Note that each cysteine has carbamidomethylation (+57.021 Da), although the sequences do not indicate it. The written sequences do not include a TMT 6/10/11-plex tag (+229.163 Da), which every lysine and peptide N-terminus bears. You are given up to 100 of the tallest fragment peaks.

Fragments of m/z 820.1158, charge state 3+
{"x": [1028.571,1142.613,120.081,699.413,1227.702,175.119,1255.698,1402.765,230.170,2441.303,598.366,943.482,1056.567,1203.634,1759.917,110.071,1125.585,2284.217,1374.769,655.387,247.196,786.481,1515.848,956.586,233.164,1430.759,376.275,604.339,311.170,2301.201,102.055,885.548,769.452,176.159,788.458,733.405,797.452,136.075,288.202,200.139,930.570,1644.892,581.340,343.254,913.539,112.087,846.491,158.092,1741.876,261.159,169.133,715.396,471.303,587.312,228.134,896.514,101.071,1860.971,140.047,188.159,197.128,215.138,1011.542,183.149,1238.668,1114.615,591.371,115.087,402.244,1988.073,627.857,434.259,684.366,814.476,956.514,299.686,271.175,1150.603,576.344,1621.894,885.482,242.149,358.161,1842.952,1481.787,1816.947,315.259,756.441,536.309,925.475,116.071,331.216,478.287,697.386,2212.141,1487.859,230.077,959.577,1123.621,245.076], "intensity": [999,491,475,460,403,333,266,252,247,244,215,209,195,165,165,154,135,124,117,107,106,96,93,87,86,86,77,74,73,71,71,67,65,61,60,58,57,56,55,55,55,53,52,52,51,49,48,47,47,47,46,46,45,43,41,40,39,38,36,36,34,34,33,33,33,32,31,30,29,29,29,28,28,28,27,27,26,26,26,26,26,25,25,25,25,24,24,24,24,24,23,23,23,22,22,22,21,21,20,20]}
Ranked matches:
1. W[Dioxidation]RPIVDNIFLEDTPVNLR | 90%
Formula: C109[13C]4H177N28[15N]O32; Calculated mass: 2457.3219 Da; Matched intensity: 76%; From protein: Bile salt-activated lipase (NEMVEDRAFT_v1g241380, A7RXL6); Position in protein: 301-318; Species: Nematostella vectensis; Stretches of unproven order: W1-R2, P3-I4, P14-V15
Marked peaks: 102.055: Imm-E, 112.087: Imm-R-17, 120.081: Imm-F, 158.092: y1-17, 169.133: internal PV-28, 175.119: y1, 197.128: internal PV, 200.139: internal NI-28, 228.134: internal NI, 230.077: internal DN, 230.170: tag ion, 233.164: internal IF-28, 245.076: internal ED, 261.159: internal IF, 271.175: y2-17, 288.202: y2, 299.686: y5^2, 311.170: internal PVN, 358.161: internal LED, 402.244: y3, 576.344: a2, 581.340: y5-17, 587.312: b2-17, 598.366: y5, 604.339: b2, 684.366: b3-17, 699.413: y6, 786.481: a4, 797.452: b4-17, 814.476: b4, 885.548: a5, 896.514: b5-17, 913.539: b5, 925.475: y8-18, 943.482: y8, 1011.542: b6-17, 1028.571: b6, 1056.567: y9, 1114.615: a7, 1125.585: b7-17, 1142.613: b7, 1203.634: y10, 1227.702: a8, 1238.668: b8-17, 1255.698: b8, 1374.769: a9, 1402.765: b9, 1430.759: y12, 1487.859: a10, 1515.848: b10, 1644.892: b11, 1759.917: b12, 1842.952: b13-18, 1860.971: b13, 2284.217: b17

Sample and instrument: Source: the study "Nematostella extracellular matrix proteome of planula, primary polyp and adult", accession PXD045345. organism=Nematostella vectensis. The sample: material: decellularized mesoglea (extracellular matrix). Digestion was done with trypsin. The data come from Q Exactive.